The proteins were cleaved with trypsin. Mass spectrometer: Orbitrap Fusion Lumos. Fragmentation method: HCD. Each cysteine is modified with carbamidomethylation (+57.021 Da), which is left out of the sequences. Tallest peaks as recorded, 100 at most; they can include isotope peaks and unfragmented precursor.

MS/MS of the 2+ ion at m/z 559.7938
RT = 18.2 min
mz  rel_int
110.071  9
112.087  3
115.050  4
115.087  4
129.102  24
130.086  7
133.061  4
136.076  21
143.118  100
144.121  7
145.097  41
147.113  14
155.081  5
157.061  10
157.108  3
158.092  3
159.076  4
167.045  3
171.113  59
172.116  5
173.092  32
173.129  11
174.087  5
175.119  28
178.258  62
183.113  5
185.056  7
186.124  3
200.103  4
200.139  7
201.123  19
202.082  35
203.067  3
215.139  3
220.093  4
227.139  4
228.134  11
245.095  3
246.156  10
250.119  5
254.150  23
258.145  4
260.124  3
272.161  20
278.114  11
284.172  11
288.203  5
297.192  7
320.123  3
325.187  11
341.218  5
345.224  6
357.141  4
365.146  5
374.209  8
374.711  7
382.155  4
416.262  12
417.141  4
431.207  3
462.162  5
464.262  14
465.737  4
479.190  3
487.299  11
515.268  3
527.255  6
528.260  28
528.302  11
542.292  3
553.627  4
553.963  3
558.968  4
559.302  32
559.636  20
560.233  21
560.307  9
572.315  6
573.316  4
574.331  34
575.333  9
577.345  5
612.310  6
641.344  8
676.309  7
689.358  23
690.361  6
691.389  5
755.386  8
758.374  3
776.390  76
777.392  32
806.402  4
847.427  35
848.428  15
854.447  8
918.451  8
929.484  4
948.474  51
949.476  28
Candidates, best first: {"AVTASDSAAVAR": 0.99}
Mods: none
Formula: C45H79N15O18
Bonds covered: 10 of 11
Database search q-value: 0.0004
Stretches of unproven order: A1-V2
Annotated peaks: 112.087 immonium R-NH3, 143.118 a2, 144.121 a2+i, 145.097 int(TA-CO), 155.081 int(TA-H2O), 157.108 y1-H2O, 158.092 y1-NH3, 159.076 int(AS), 171.113 b2, 172.116 b2+i, 173.092 int(TA), 173.129 int(VT-CO), 175.119 y1, 183.113 int(VT-H2O), 185.056 int(SD-H2O), 201.123 int(VT), 203.067 int(SD), 246.156 y2, 254.150 b3-H2O, 260.124 int(TAS), 272.161 b3, 325.187 b4-H2O, 345.224 y3, 416.262 y4, 465.737 y10-H2O^2, 487.299 y5, 515.268 y11-H2O^2, 574.331 y6, 575.333 y6+i, 689.358 y7, 690.361 y7+i, 758.374 y8-H2O, 776.390 y8, 777.392 y8+i, 847.427 y9, 848.428 y9+i, 948.474 y10, 949.476 y10+i
Probable second peptide in the scan: SNYNLPM[+15.9949]HK/2 at m/z 560.27, with 147.113 y1, 202.082 b2, 284.172 y2, 365.146 b3, 431.207 y3, 479.190 b4, 528.260 y4, 641.344 y5, 755.386 y6, 918.451 y7